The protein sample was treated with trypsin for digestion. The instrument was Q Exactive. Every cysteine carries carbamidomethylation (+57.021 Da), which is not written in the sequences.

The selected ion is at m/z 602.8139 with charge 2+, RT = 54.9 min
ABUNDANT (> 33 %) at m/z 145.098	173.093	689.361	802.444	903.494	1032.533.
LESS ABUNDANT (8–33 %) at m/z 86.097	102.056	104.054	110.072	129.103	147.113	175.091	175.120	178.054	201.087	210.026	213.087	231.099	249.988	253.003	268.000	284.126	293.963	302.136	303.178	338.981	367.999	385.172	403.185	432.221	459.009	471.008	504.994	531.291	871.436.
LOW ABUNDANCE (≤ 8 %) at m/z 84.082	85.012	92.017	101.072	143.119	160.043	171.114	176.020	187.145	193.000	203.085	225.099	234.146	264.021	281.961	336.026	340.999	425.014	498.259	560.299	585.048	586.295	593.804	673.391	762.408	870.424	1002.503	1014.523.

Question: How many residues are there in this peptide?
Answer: The peptide is 12 residues long.

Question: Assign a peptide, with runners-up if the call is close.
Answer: TAETLSAVEGAR [0.99]

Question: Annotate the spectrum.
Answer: {"y1+ +R": 175.12, "y3+ +GA": 303.18, "y4+ +E": 432.22, "y5+ +V": 531.29, "y7+ +SA": 689.36, "y8+ +L": 802.44, "y9+ +T": 903.49, "y10+ +E": 1032.53, "b2+ +TA": 173.09, "b3+ +E": 302.14, "b4+ +T": 403.19, "y10-H2O+": 1014.52, "b3-H2O+": 284.13, "b4-H2O+": 385.17, "b5-H2O+": 498.26, "a2+": 145.10, "prec-H2O++": 593.80, "int(AV-CO)": 143.12, "int(AV)": 171.11, "int(AE)": 201.09, "int(ET-H2O)": 213.09, "int(ET)": 231.10, "imm L/I": 86.10, "imm E": 102.06}